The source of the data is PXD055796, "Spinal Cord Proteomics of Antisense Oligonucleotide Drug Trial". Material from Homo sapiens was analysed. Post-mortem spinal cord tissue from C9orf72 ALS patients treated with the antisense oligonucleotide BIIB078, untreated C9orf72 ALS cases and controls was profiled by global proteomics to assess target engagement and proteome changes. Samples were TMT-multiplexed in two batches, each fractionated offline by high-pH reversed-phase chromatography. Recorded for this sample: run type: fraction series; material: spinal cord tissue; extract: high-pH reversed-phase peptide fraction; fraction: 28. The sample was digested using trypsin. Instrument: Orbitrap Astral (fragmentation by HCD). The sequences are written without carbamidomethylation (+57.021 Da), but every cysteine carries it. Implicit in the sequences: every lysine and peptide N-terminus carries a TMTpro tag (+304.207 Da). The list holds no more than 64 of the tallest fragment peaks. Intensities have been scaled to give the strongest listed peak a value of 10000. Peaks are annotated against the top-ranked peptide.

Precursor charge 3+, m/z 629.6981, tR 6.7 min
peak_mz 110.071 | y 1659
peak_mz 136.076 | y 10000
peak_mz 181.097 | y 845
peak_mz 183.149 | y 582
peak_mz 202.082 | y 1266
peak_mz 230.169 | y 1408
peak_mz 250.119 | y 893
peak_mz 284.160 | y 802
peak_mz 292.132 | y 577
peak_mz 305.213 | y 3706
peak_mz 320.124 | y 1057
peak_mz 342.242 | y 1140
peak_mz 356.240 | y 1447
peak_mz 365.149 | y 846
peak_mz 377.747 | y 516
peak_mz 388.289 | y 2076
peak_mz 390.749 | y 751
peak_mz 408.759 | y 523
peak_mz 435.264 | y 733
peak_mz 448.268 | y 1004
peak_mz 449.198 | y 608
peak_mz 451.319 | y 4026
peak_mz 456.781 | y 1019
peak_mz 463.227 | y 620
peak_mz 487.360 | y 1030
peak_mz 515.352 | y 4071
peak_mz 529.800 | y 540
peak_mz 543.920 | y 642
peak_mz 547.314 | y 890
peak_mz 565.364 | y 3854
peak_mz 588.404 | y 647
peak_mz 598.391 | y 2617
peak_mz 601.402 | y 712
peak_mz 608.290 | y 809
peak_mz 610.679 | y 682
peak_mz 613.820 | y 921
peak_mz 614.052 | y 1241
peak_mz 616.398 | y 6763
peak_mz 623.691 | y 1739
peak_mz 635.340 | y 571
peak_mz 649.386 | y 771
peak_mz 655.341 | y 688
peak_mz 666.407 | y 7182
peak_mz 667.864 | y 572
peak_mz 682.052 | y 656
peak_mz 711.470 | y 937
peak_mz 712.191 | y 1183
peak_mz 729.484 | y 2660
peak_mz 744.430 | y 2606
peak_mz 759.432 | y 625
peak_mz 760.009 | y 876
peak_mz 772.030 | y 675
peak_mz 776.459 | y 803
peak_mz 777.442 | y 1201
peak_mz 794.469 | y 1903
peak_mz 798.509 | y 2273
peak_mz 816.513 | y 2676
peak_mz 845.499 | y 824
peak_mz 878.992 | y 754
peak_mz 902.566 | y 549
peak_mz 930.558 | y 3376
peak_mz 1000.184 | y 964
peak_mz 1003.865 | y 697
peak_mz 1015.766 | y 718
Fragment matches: 136.076 = immonium Y; 202.082 = int(SN); 305.213 = tag ion; 451.319 = y1+; 487.360 = a2+; 515.352 = b2+; 565.364 = y2+; 588.404 = a3+; 598.391 = b3-H2O+; 616.398 = b3+; 623.691 = parent-H2O+++; 649.386 = y3-NH3+; 666.407 = y3+; 711.470 = b4-H2O+; 729.484 = b4+; 776.459 = y4-H2O+; 777.442 = y4-NH3+; 794.469 = y4+; 798.509 = b5-H2O+; 816.513 = b5+; 902.566 = a6+; 930.558 = b6+
Top hit: PLTLSNYQTNK
How sure: 99%
Mods: only the fixed ones | Elemental formula: C72[13C]14H141N17[15N]4O25 | Monoisotopic mass: 1886.0759 Da | Mass error: -1.8 ppm | Explained intensity: 63% | Bond coverage: 9 of 10 | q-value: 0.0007 | Source protein: Cystatin-B (CSTB, P04080) | Neutral mass: 1886.072 Da | Stretches of unproven order: P1-L2